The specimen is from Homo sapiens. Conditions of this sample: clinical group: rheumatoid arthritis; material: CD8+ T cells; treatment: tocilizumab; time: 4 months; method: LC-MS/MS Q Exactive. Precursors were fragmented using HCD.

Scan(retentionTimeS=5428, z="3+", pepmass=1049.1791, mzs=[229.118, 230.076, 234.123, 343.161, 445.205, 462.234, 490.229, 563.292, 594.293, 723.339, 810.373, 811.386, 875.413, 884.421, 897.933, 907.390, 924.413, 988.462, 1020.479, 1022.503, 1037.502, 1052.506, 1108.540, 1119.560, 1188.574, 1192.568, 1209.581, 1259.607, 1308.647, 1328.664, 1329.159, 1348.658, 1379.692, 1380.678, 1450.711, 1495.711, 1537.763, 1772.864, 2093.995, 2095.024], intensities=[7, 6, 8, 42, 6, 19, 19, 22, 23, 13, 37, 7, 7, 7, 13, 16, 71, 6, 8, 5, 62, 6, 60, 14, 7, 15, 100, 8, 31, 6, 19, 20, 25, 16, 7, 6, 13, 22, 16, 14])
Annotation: 594.293 [y5] | 723.339 [y6] | 810.373 [y7] | 924.413 [y8] | 1037.502 [y9] | 1108.540 [y10] | 1209.581 [y11] | 1308.647 [y12] | 1379.692 [y13] | 1450.711 [y14] | 1537.763 [y15] | 2093.995 [y20] | 1328.664 [y25²⁺] | 229.118 [b2] | 343.161 [b3] | 490.229 [b4] | 1052.506 [b9] | 1495.711 [b13] | 907.390 [y8-NH3] | 1020.479 [y9-NH3] | 1192.568 [y11-NH3] | 875.413 [b16-NH3²⁺] | 462.234 [a4] | 230.076 [int DN] | 563.292 [int PTNLH]
Proposed peptide: LDNFPTNLHPMSQLSAAVTALNSESNFAR [99%]
Modifications: none
Chemical formula: C136H213N39O45S
Calculated mass: 3144.5298 Da
Matched intensity: 79%
Species: Homo sapiens